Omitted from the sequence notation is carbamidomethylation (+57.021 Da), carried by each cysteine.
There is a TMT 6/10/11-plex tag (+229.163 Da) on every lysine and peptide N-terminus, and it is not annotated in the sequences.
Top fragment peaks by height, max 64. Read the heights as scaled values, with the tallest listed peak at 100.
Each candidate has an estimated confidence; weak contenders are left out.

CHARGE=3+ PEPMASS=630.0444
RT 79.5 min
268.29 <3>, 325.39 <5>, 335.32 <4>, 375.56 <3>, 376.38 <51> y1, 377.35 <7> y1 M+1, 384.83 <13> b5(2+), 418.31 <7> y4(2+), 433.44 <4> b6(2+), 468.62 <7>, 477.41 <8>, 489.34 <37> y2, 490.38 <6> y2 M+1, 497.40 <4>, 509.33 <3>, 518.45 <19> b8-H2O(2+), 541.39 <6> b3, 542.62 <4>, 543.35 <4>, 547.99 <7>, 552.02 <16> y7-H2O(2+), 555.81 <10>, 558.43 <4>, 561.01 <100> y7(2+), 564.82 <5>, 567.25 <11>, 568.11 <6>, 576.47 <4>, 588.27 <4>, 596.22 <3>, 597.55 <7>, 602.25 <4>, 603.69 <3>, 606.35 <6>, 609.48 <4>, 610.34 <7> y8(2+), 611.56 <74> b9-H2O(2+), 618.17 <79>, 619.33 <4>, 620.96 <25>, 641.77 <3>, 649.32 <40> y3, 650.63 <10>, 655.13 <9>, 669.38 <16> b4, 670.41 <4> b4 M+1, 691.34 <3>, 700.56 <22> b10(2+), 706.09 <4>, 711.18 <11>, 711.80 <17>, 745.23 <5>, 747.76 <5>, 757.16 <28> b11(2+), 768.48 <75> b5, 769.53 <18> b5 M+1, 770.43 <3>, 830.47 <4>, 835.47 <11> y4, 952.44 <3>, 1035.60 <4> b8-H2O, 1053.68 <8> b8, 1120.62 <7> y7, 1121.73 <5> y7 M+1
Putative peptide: IVVQVPSTWCLK [0.99]
Modified residues: only the fixed ones | Calculated monoisotopic mass: 1887.1058 Da | Error: +3.0 ppm | Protein's organism: Homo sapiens | Measured neutral mass: 1887.111 Da

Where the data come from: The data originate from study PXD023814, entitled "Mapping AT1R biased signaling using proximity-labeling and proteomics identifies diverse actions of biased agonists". The biological source of the sample is Homo sapiens. Experimental condition: material: cells (streptavidin-enriched proximity-labeled proteins); genotype: doxycycline-inducible AT1R-APEX overexpression; extract: biotin-streptavidin enrichment; method: TMT multiplexed labeling, Orbitrap. Proteins were proteolysed with trypsin. Method used for fragmentation: CID. Fragment tolerance: 0.5 m/z.